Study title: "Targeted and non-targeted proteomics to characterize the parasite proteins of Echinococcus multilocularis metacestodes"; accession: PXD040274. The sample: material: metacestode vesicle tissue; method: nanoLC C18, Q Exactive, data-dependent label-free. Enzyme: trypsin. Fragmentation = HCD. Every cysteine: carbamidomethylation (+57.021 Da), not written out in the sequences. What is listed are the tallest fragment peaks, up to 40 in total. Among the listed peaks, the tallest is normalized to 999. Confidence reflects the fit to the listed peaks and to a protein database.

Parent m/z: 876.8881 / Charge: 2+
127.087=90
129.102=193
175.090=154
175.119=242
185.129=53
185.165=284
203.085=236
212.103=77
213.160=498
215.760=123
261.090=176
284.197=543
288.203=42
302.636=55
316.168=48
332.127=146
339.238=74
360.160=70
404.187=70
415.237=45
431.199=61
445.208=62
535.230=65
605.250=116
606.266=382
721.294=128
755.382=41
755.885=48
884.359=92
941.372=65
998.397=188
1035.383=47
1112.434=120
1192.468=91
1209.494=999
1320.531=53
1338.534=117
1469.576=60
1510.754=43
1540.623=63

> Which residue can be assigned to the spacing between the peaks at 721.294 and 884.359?
Measured gap 163.065 versus residue mass 163.063: a match to tyrosine (Y).

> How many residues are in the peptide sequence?
16 residues long.

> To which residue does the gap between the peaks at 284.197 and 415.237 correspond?
The gap amounts to 131.040; the matching residue is methionine (M) at residue mass 131.040.

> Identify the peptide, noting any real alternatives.
- VLAMEPNGGYDAMNDR, very strong

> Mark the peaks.
1209.494 (y11), 284.197 (b3), 213.160 (b2), 606.266 (y5), 185.165 (a2), 175.119 (y1), 203.085 (AM internal), 998.397 (y9), 261.090 (ME internal), 175.090 (AM-CO internal), 332.127 (AME internal), 721.294 (y6), 1112.434 (y10), 1338.534 (y12), 605.250 (y11 2+), 884.359 (y7), 1192.468 (y11-NH3), 212.103 (PN internal), 404.187 (y3), 941.372 (y8), 535.230 (y4), 1540.623 (y14), 445.208 (LAME internal), 1469.576 (y13), 1320.531 (y12-H2O), 185.129 (LA internal), 316.168 (LAM internal), 415.237 (b4), 755.382 (b7)

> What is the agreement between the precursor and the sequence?
Calculated m/z 876.8876 implies an error of +0.5 ppm.

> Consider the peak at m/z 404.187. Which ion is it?
mz=404.187; ion=y3; description=the last 3 residues (NDR), charge 1+

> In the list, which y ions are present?
y1, y3, y4, y5, y6, y7, y8, y9, y10, y11, y12, y13 and y14.